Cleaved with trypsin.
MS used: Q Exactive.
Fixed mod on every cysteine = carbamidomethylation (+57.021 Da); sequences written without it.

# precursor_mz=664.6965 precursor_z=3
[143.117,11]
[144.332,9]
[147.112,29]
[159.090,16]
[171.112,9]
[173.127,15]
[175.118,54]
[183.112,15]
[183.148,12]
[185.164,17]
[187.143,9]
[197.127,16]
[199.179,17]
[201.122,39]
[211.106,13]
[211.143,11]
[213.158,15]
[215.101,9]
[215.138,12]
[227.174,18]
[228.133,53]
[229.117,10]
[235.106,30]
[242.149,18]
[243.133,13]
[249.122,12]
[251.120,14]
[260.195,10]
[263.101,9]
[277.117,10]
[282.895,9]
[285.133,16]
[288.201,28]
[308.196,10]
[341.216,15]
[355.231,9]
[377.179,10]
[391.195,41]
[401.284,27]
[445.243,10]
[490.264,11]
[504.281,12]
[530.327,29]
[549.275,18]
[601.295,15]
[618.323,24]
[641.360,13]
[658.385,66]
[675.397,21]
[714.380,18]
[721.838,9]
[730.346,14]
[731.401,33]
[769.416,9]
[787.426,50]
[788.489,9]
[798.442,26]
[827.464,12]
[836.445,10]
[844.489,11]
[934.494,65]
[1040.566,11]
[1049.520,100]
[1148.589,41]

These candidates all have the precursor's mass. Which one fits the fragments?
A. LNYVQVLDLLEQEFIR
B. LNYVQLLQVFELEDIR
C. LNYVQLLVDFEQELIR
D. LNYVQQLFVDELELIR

Answer: C, LNYVQLLVDFEQELIR.

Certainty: 99%
Identified fragments: [(175.118, "y_1"), (288.201, "y_2"), (401.284, "y_3"), (530.327, "y_4"), (658.385, "y_5"), (787.426, "y_6"), (934.494, "y_7"), (1049.520, "y_8"), (1148.589, "y_9"), (228.133, "b_2"), (391.195, "b_3"), (490.264, "b_4"), (618.323, "b_5"), (731.401, "b_6"), (844.489, "b_7"), (641.360, "y_5-NH3"), (769.416, "y_6-H2O"), (211.106, "b_2-NH3"), (601.295, "b_5-NH3"), (714.380, "b_6-NH3"), (827.464, "b_7-NH3"), (1040.566, "b_9-H2O"), (185.164, "internal LV-CO"), (199.179, "internal LL-CO"), (213.158, "internal LV"), (215.101, "internal VD"), (215.138, "internal EL-CO"), (227.174, "internal LL"), (235.106, "internal DF-CO"), (242.149, "internal QL"), (243.133, "internal EL"), (249.122, "internal FE-CO"), (263.101, "internal DF"), (277.117, "internal FE"), (341.216, "internal VQL"), (355.231, "internal QLL"), (377.179, "internal NYV"), (504.281, "internal YVQL")]